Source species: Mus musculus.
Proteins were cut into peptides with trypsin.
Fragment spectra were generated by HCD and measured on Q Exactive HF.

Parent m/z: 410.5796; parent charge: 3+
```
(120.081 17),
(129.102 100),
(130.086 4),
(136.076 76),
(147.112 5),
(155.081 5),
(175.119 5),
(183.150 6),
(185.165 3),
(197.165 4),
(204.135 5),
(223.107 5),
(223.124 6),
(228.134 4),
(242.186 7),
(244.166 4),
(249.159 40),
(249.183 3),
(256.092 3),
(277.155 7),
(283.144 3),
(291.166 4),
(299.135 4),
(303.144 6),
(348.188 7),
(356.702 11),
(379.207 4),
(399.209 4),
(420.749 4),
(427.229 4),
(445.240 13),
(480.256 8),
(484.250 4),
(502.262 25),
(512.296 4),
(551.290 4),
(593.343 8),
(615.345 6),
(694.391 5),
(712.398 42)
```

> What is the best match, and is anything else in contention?
LYLKPLGPGSGK
Match confidence: confident

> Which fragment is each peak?
| m/z | ion |
|---|---|
| 147.11 | y1+ |
| 204.14 | y2+ |
| 291.17 | y3+ |
| 348.19 | y4+ |
| 445.24 | y5+ |
| 223.12 | y5++ |
| 502.26 | y6+ |
| 615.35 | y7+ |
| 712.40 | y8+ |
| 356.70 | y8++ |
| 420.75 | y9++ |
| 277.16 | b2+ |
| 129.10 | y1-H2O+ |
| 130.09 | y1-NH3+ |
| 427.23 | y5-H2O+ |
| 484.25 | y6-H2O+ |
| 694.39 | y8-H2O+ |
| 249.16 | a2+ |
| 155.08 | int(GP) |
| 242.19 | int(LK) |
| 299.14 | int(GPGS) |
| 136.08 | Imm-Y |

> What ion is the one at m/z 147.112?
The peak at m/z 147.112 comes from y1+, that is, the last residue (K), charge 1+.